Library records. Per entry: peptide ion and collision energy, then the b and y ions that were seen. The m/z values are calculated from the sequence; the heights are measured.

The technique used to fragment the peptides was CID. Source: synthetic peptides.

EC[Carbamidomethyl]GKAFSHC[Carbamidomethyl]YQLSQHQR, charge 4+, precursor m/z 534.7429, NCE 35
610.2855: 1.00 y9^2+
523.5589: 0.73 b13^3+
616.2971: 0.58 y15^3+
554.5916: 0.57 y13^3+
440.2365: 0.56 y3
655.3270: 0.39 y5
452.8791: 0.36 y10^3+
481.8897: 0.36 y11^3+
568.2950: 0.36 y4
620.7473: 0.34 b10^2+
303.1775: 0.21 y2
678.8149: 0.19 y10^2+
597.2899: 0.17 y14^3+
768.4111: 0.16 y6
654.6176: 0.15 b16^3+
684.7766: 0.15 b11^2+
722.3309: 0.14 y11^2+
459.2003: 0.14 b8^2+
494.5482: 0.14 b12^3+
831.3837: 0.13 y13^2+
448.7385: 0.11 y7^2+
384.7092: 0.11 y6^2+
328.1672: 0.10 y5^2+
456.8535: 0.09 b11^3+
475.1969: 0.09 b4
220.6219: 0.08 y3^2+
414.1673: 0.08 b10^3+
546.2341: 0.08 b5
741.3187: 0.06 b12^2+
784.8347: 0.06 b13^2+
917.3934: 0.04 b8
390.6709: 0.04 b7^2+
175.1190: 0.04 y1
284.6512: 0.04 y4^2+
299.4948: 0.03 y7^3+
290.0805: 0.03 b2
347.1020: 0.03 b3
347.1549: 0.03 b6^2+
795.8652: 0.03 y12^2+
219.1139: 0.03 y5^3+
923.9419: 0.03 y15^2+
306.4693: 0.02 b8^3+
780.3345: 0.02 b7
896.4697: 0.02 y7
238.1021: 0.02 b4^2+
895.4312: 0.02 y14^2+
530.2701: 0.01 y8^2+
539.2157: 0.01 b9^2+
1059.5330: 0.01 y8
848.8640: 0.01 b14^2+
981.4227: 0.01 b16^2+
190.1032: 0.01 y4^3+
1077.4241: 0.01 b9

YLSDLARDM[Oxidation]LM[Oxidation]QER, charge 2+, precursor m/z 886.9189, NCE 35
647.8157: 1.00 y10^2+
934.4629: 0.86 b8
839.3750: 0.48 y6
819.4359: 0.24 b7
1598.7189: 0.16 b13
692.3396: 0.14 y5
799.8631: 0.14 b13^2+
579.2555: 0.11 y4
1194.5823: 0.09 b10
954.4019: 0.09 y7
748.8452: 0.09 y12^2+
805.3873: 0.08 y13^2+
705.3292: 0.07 y11^2+
591.2737: 0.06 y9^2+
1341.6177: 0.06 b11
1081.4983: 0.05 b9
432.2201: 0.04 y3
479.2137: 0.04 b4
1181.5402: 0.04 y9
671.3125: 0.03 b11^2+
735.3418: 0.03 b12^2+
663.3348: 0.03 b6
541.2527: 0.02 b9^2+
1469.6763: 0.02 b12
592.2977: 0.02 b5
304.1616: 0.02 y2
1110.5031: 0.02 y8
364.1867: 0.01 b3
410.2216: 0.01 b7^2+
277.1547: 0.01 b2
1496.6832: 0.01 y12
1409.6511: 0.01 y11
1294.6243: 0.01 y10

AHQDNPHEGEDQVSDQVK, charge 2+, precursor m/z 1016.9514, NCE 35
1467.6710: 1.00 y13
1104.5167: 0.99 y10
943.8986: 0.97 b17^2+
929.3860: 0.94 b8
894.3644: 0.88 b16^2+
1230.4771: 0.80 b11
803.4258: 0.71 y7
1581.7140: 0.55 y14
800.3434: 0.51 b7
1233.5593: 0.47 y11
918.4527: 0.43 y8
1457.6040: 0.42 b13
566.2318: 0.41 b5
576.2988: 0.41 y5
452.1888: 0.40 b4
981.4329: 0.37 y17^2+
912.9034: 0.36 y16^2+
830.3351: 0.30 b15^2+
1659.6630: 0.28 b15
1370.6183: 0.24 y12
675.3672: 0.21 y6
772.8217: 0.20 b14^2+
791.3606: 0.19 y14^2+
337.1619: 0.16 b3
986.4075: 0.16 b9
1358.5356: 0.16 b12
374.2398: 0.15 y3
1115.4501: 0.14 b10
1696.7408: 0.13 y15
734.3392: 0.12 y13^2+
489.2667: 0.10 y4
1047.4952: 0.09 y9
663.2845: 0.07 b6
558.2287: 0.06 b10^2+
1787.7216: 0.04 b16
524.2513: 0.04 y9^2+
848.8741: 0.03 y15^2+
1544.6360: 0.03 b14
1824.7994: 0.02 y16
617.2833: 0.01 y11^2+

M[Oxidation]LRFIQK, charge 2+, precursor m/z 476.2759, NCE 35
805.4389: 1.00 b6
677.3803: 0.81 b5
403.2231: 0.18 b6^2+
147.1128: 0.13 y1
275.1714: 0.10 y2
564.2963: 0.09 b4
417.2278: 0.08 b3
691.4250: 0.07 y5
535.3239: 0.06 y4
339.1938: 0.04 b5^2+
402.7581: 0.04 y6^2+
388.2554: 0.03 y3
804.5090: 0.02 y6
261.1267: 0.02 b2
346.2161: 0.02 y5^2+
282.6518: 0.01 b4^2+

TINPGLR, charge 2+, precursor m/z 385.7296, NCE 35
556.3202: 1.00 y5
215.1390: 0.39 b2
442.2773: 0.23 y4
329.1819: 0.12 b3
278.6637: 0.07 y5^2+
335.2057: 0.01 y6^2+
345.2245: 0.01 y3
175.1190: 0.01 y1
596.3402: 0.01 b6
221.6423: 0.01 y4^2+
669.4042: 0.01 y6
288.2030: 0.01 y2
483.2562: 0.01 b5
426.2347: 0.01 b4

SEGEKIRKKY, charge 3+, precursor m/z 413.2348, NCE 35
511.3113: 1.00 y8^2+
528.8116: 0.34 b9^2+
217.0819: 0.13 b2
575.8326: 0.09 y9^2+
182.0812: 0.06 y1
464.7642: 0.04 b8^2+
418.2793: 0.02 y6^2+
403.1460: 0.02 b4
482.8005: 0.01 y7^2+
310.1761: 0.01 y2
354.2318: 0.01 y5^2+
707.4563: 0.01 y5
274.1034: 0.01 b3
438.2711: 0.01 y3
266.1241: 0.01 b5^2+
297.6897: 0.01 y4^2+
594.3722: 0.01 y4
928.5211: 0.01 b8
531.2409: 0.01 b5
835.5512: 0.01 y6
644.3250: 0.01 b6
155.5917: 0.01 y2^2+
219.6392: 0.01 y3^2+
964.5938: 0.01 y7

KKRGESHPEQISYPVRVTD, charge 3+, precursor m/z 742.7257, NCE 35
823.4533: 1.00 b7
686.3832: 0.95 y6
686.3944: 0.95 b6
936.4785: 0.87 y8
645.8493: 0.78 b11^2+
702.3619: 0.51 y12^2+
525.2780: 0.44 b9^2+
525.2849: 0.44 y9^2+
770.8914: 0.43 y13^2+
770.8970: 0.43 b13^2+
589.3073: 0.42 b10^2+
589.3142: 0.42 y10^2+
589.3304: 0.42 y5
1049.5375: 0.39 y18^2+
1049.5487: 0.39 b9
1049.5626: 0.39 y9
689.3653: 0.36 b12^2+
849.4465: 0.31 y7
412.2303: 0.21 b7^2+
599.3624: 0.20 b5
1177.6073: 0.19 b10
1177.6212: 0.19 y10
814.4073: 0.18 y14^2+
985.4899: 0.10 y17^2+
300.1848: 0.09 b5^2+
1403.7166: 0.07 y12
490.2620: 0.07 y4
460.7567: 0.07 b8^2+
868.9576: 0.06 b15^2+
996.5423: 0.04 b17^2+
1306.6637: 0.03 y11
470.3198: 0.03 b4
819.4233: 0.02 b14^2+
343.6952: 0.02 y6^2+
343.7008: 0.02 b6^2+
878.9286: 0.02 y15^2+
920.5061: 0.01 b8
257.1972: 0.01 b2
235.0925: 0.01 y2
295.1689: 0.01 y5^2+
425.2269: 0.01 y7^2+
334.1609: 0.01 y3
1290.6913: 0.01 b11

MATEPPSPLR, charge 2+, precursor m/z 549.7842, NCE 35
666.3933: 1.00 y6
433.1751: 0.39 b4
333.7003: 0.21 y6^2+
288.2030: 0.18 y2
472.2878: 0.11 y4
175.1190: 0.10 y1
896.4836: 0.10 y8
448.7455: 0.10 y8^2+
795.4359: 0.07 y7
569.3406: 0.06 y5
203.0849: 0.05 b2
385.2558: 0.04 y3
304.1326: 0.04 b3
924.4495: 0.03 b9
714.3127: 0.03 b7
967.5208: 0.02 y9
484.2640: 0.02 y9^2+
530.2279: 0.02 b5
627.2807: 0.01 b6
285.1739: 0.01 y5^2+
811.3655: 0.01 b8
398.2216: 0.01 y7^2+

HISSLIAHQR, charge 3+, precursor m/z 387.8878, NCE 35
456.2565: 1.00 y8^2+
511.2736: 0.85 y4
440.2365: 0.62 y3
538.2984: 0.60 b5
512.7985: 0.57 y9^2+
256.1404: 0.30 y4^2+
303.1775: 0.28 y2
220.6219: 0.27 y3^2+
651.3824: 0.26 b6
251.1503: 0.26 b2
312.6824: 0.17 y5^2+
369.2245: 0.16 y6^2+
175.1190: 0.13 y1
722.4196: 0.13 b7
430.2429: 0.13 b8^2+
624.3576: 0.13 y5
494.2722: 0.12 b9^2+
425.2143: 0.09 b4
361.7134: 0.06 b7^2+
326.1949: 0.05 b6^2+
412.7405: 0.05 y7^2+
213.1108: 0.02 b4^2+
737.4417: 0.02 y6
269.6528: 0.01 b5^2+
824.4737: 0.01 y7
859.4785: 0.01 b8
126.0788: 0.01 b2^2+
911.5057: 0.01 y8

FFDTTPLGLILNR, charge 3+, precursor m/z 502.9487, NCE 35
402.2459: 1.00 y3
515.3300: 0.46 y4
289.1619: 0.26 y2
448.2898: 0.18 y8^2+
685.4355: 0.16 y6
258.1686: 0.15 y4^2+
992.5088: 0.10 b9
343.2214: 0.09 y6^2+
612.2664: 0.07 b5
314.7107: 0.07 y5^2+
628.4141: 0.05 y5
295.1441: 0.04 b2
606.8510: 0.04 y11^2+
879.4247: 0.03 b8
175.1190: 0.02 y1
822.4033: 0.02 b7
680.3852: 0.02 y12^2+
709.3192: 0.02 b6
410.1711: 0.02 b3
511.2187: 0.01 b4
1105.5928: 0.01 b10
201.6266: 0.01 y3^2+
798.5196: 0.01 y7
549.3375: 0.01 y10^2+
895.5724: 0.01 y8

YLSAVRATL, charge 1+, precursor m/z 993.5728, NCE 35
690.3933: 1.00 b6
862.4781: 0.58 b8
761.4304: 0.19 b7
534.2922: 0.12 b5
717.4254: 0.11 y7
630.3933: 0.11 y6
460.2878: 0.09 y4
559.3562: 0.07 y5
435.2238: 0.06 b4
830.5094: 0.05 y8
364.1867: 0.03 b3
304.1867: 0.01 y3
277.1547: 0.01 b2

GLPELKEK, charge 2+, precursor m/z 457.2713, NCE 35
372.2185: 1.00 y6^2+
743.4298: 0.18 y6
517.3344: 0.03 y4
171.1128: 0.02 b2
646.3770: 0.02 y5
767.4298: 0.01 b7
510.2922: 0.01 b5
404.2504: 0.01 y3
276.1554: 0.01 y2
397.2082: 0.01 b4
147.1128: 0.01 y1
428.7606: 0.01 y7^2+
268.1656: 0.01 b3
638.3872: 0.01 b6
259.1708: 0.01 y4^2+
319.6972: 0.01 b6^2+
323.6921: 0.01 y5^2+
384.2185: 0.01 b7^2+
856.5139: 0.01 y7

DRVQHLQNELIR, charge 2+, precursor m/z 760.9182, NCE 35
703.4048: 1.00 y11^2+
617.3204: 0.09 b10^2+
1346.7175: 0.08 b11
560.7783: 0.08 b9^2+
1120.5494: 0.07 b9
1022.5742: 0.07 y8
401.2871: 0.06 y3
885.5153: 0.06 y7
1249.7012: 0.05 y10
877.4639: 0.05 b7
772.4312: 0.04 y6
1150.6327: 0.03 y9
673.8624: 0.03 b11^2+
644.3726: 0.03 y5
749.4053: 0.03 b6
636.3212: 0.03 b5
530.3297: 0.03 y4
499.2623: 0.02 b4
1233.6334: 0.02 b10
625.3542: 0.02 y10^2+
272.1353: 0.02 b2
496.2570: 0.02 b8^2+
991.5068: 0.01 b8
371.2037: 0.01 b3
511.7907: 0.01 y8^2+
439.2356: 0.01 b7^2+
288.2030: 0.01 y2
375.2063: 0.01 b6^2+
443.2613: 0.01 y7^2+
1405.8022: 0.01 y11